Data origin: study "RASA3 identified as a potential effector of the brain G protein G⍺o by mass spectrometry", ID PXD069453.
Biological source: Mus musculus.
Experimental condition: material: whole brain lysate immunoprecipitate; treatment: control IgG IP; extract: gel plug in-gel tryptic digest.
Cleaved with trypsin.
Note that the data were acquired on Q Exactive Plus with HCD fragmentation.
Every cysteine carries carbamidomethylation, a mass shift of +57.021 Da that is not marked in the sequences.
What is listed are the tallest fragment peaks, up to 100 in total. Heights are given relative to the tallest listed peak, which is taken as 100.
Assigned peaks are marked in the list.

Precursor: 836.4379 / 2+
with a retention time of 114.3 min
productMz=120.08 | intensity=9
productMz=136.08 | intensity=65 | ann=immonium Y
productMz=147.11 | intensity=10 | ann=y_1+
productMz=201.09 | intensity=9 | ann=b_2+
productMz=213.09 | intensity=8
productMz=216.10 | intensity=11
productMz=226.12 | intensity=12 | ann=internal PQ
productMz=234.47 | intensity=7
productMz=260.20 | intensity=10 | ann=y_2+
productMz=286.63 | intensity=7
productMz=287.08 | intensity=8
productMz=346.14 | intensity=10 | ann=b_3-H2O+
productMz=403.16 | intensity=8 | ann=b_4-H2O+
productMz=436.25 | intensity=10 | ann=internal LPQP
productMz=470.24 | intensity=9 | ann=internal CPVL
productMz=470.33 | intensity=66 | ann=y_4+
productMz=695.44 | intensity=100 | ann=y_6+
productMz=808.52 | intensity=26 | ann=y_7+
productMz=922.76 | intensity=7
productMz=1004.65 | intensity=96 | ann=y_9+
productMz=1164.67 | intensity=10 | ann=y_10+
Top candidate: EAYGSCPVLPQPILK - high, 90%
Modified residues: only the fixed ones
Precursor error: -5.3 ppm
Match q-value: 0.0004
Protein match: non-specific serine/threonine protein kinase (Araf, E9Q0P8)
Residues: 18-32
Species: Mus musculus
Precursor neutral mass: 1670.861 Da